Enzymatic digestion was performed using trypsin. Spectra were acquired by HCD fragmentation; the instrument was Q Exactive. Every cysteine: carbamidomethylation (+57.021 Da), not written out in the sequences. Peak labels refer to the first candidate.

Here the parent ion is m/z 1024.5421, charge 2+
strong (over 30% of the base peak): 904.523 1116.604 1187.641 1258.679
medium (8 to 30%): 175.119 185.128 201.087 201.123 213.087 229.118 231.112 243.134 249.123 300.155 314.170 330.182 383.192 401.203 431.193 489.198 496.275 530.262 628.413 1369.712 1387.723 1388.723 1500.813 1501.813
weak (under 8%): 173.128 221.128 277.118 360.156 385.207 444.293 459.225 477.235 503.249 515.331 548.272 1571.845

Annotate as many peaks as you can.
ion	m/z
int(TV-CO)	173.13
y1	175.12
int(AL)	185.13
int(EA)	201.09
int(TV)	201.12
int(PD)	213.09
a2	221.13
int(VE)	229.12
b2-H2O	231.11
int(LE)	243.13
b2	249.12
int(FE)	277.12
int(VEA)	300.16
int(EAL)	314.17
b3-H2O	330.18
int(PDF)	360.16
int(ALEA)	385.21
int(TVEA)	401.20
int(APDF)	431.19
y4	444.29
b4-H2O	459.23
b4	477.24
int(PDFE)	489.20
y5	515.33
b5-H2O	530.26
b5	548.27
y6	628.41
y8	904.52
y10	1116.60
y11	1187.64
y12	1258.68
y13-H2O	1369.71
y13	1387.72
y13 iso1	1388.72
y14	1500.81
y14 iso1	1501.81
y15	1571.85

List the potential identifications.
FTVEALEAAPDFEIAGIVR
Estimated probability: 99%

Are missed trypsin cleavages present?
The peptide contains none.